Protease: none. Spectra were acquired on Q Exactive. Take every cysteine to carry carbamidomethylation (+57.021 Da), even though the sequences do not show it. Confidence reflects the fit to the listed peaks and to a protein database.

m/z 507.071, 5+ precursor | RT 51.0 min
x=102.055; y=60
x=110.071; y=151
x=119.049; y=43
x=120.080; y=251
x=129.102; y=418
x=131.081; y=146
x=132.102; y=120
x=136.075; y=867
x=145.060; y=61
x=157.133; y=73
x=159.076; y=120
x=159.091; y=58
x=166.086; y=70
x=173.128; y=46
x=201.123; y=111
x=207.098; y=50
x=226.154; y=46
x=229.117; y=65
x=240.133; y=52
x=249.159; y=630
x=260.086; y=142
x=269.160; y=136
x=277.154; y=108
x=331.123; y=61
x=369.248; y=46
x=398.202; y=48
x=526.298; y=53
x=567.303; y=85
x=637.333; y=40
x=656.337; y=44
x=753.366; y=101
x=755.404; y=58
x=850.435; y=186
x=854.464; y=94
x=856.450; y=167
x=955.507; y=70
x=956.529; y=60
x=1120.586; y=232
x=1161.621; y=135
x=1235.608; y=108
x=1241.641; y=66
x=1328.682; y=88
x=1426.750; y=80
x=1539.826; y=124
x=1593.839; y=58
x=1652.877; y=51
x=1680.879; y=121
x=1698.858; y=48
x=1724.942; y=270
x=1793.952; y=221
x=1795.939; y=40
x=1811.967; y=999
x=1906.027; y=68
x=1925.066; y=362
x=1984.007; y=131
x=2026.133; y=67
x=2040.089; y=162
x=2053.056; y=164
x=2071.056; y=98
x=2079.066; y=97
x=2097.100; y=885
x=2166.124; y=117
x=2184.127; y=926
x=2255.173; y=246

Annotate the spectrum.
132.102 = y1 +L; 269.160 = y2 +H; 398.202 = y3 +E; 526.298 = y4 +K; 755.404 = y6 +TQ; 856.450 = y7 +T; 1426.750 = y11; 1539.826 = y12 +L; 1724.942 = y14 +GK; 1811.967 = y15 +S; 1925.066 = y16 +I; 2040.089 = y17 +D; 2097.100 = y18 +G; 2184.127 = y19 +S; 2255.173 = y20 +A; 277.154 = b2 +YI; 637.333 = y5-NH3; 854.464 = y14-NH3++; 1793.952 = y15-H2O; 2166.124 = y19-H2O; 249.159 = a2; 131.081 = internal AS-CO; 145.060 = internal SG; 159.076 = internal AS; 173.128 = internal IS-CO; 201.123 = internal IS; 229.117 = internal DI; 260.086 = internal SGD; 331.123 = internal ASGD; 102.055 = imm E; 110.071 = imm H; 136.075 = imm Y; 159.091 = imm W

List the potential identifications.
YIASGDISGKLRIWDTTQKEHL
Probability correct: 99%
Lower-ranked matches: none found

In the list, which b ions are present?
b2.

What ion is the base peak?
The peak at m/z 1811.967 is assigned to y15, which represents the last 15 residues (SGKLRIWDTTQKEHL), charge 1+.

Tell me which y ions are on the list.
y1, y2, y3, y4, y6, y7, y11, y12, y14, y15, y16, y17, y18, y19 and y20.